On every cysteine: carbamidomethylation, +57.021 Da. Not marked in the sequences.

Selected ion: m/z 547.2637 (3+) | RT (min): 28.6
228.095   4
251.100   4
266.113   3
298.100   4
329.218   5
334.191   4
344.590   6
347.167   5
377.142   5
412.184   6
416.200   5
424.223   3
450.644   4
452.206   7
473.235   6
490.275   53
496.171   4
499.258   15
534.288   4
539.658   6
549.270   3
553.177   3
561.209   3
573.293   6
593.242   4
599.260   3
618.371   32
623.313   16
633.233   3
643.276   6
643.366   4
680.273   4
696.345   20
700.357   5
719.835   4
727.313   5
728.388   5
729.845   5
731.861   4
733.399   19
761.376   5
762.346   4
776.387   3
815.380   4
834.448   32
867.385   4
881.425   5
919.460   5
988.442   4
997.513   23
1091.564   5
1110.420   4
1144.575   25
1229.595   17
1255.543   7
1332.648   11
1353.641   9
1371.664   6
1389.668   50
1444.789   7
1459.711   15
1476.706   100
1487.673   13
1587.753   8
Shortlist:
  YSGSTFYTDKPFAR (confident)
Chemical formula: C76H106N18O23
Theoretical neutral mass: 1638.7678 Da
Matched intensity: 61%
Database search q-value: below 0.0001
Observed mass: 1638.769 Da
Assignments: 490.275 is y4+ | 618.371 is y5+ | 733.399 is y6+ | 834.448 is y7+ | 997.513 is y8+ | 499.258 is y8++ | 1144.575 is y9+ | 623.313 is y10++ | 1332.648 is y11+ | 1389.668 is y12+ | 1476.706 is y13+ | 251.100 is b2+ | 643.276 is b6+ | 1371.664 is y12-H2O+ | 729.845 is y13-H2O++ | 377.142 is b4-H2O+ | 412.184 is internal-TFY

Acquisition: Sample from Flavobacterium johnsoniae. Protease used: trypsin. For these measurements the instrument was timsTOF Pro.